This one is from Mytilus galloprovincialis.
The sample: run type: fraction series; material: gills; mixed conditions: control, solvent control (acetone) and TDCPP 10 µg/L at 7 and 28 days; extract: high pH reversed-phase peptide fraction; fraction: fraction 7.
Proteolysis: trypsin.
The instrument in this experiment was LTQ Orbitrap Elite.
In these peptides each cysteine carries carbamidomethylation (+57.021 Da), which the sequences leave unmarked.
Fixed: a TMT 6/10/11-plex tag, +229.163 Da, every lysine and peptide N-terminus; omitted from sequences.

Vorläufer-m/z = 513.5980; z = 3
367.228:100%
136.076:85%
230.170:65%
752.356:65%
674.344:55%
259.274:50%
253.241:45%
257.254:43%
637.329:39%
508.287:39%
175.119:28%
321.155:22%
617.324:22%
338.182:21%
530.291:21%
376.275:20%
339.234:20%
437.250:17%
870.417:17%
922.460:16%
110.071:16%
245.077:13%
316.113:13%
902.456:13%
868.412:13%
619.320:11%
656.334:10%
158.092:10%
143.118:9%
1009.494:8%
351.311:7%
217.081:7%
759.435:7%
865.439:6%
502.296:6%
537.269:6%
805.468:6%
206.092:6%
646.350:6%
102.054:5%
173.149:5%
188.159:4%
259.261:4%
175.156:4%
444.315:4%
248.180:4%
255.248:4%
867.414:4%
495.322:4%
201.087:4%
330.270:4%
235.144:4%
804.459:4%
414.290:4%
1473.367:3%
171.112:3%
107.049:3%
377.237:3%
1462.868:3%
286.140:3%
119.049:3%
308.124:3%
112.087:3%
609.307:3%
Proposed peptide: HYSGLDEAVYR 0.99
Formula: C66[13C]4H104N17[15N]O21
Theoretical neutral mass: 1537.7728 Da
Precursor mass error: -0.4 ppm
Explained intensity: 73%
Taxon: Mytilus galloprovincialis
Precursor neutral mass: 1537.772 Da
Residues the ladder does not order: none
Annotated peaks: 102.054 E immonium, 110.071 H immonium, 112.087 R-NH3 immonium, 136.076 Y immonium, 143.118 int(GL-CO), 158.092 y1-NH3, 171.112 int(GL), 175.119 y1, 201.087 int(EA), 217.081 int(DE-CO), 230.170 whole tag, 245.077 int(DE), 286.140 int(GLD), 308.124 int(YSG), 316.113 int(DEA), 321.155 y2-NH3, 338.182 y2, 339.234 a1, 367.228 b1, 437.250 y3, 502.296 a2, 508.287 y4, 530.291 b2, 617.324 b3, 619.320 y5-H2O, 637.329 y5, 646.350 a4, 656.334 b4-H2O, 674.344 b4, 752.356 y6, 865.439 y7, 902.456 b6, 922.460 y8, 1009.494 y9